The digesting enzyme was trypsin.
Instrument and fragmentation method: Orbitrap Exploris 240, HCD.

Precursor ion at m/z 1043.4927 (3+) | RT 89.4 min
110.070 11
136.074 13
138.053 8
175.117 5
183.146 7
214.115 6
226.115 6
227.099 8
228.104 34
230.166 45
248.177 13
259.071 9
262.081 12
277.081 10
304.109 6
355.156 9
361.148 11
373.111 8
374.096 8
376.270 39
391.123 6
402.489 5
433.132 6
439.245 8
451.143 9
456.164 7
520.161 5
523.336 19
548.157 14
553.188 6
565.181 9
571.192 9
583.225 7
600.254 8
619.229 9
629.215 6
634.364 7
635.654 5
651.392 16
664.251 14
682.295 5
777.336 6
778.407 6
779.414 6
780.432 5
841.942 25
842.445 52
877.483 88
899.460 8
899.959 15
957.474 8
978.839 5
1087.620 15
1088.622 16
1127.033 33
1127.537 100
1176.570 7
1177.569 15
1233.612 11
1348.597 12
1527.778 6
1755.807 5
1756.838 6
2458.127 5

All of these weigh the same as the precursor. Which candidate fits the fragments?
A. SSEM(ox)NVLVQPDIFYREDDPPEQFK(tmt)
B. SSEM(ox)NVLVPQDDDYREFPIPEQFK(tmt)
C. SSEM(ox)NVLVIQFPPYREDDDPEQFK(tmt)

Choice B (SSEM(ox)NVLVPQDDDYREFPIPEQFK(tmt)). How many b and y ions does each candidate match? 13 for A, 16 for B and 13 for C.

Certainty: 99%
Interpreted peaks: 136.074 [Imm-Y], 230.166 [tag ion], 304.109 [b3], 355.156 [internal PEQ], 361.148 [internal M(ox)NV], 373.111 [internal EM(ox)N-H2O], 376.270 [y1], 391.123 [internal EM(ox)N], 433.132 [b4-H2O], 439.245 [y5(2+)], 451.143 [b4], 456.164 [internal PQDD], 523.336 [y2], 548.157 [b5-NH3], 565.181 [b5], 571.192 [internal PQDDD], 600.254 [b6-CH4SO], 634.364 [y3-NH3], 651.392 [y3], 664.251 [b6], 777.336 [b7], 780.432 [y4], 841.942 [y11(2+)], 877.483 [y5], 899.460 [y12(2+)], 899.959 [y12(2+) iso1], 1087.620 [y7], 1088.622 [y7 iso1], 1127.033 [y16(2+)], 1176.570 [y17(2+)]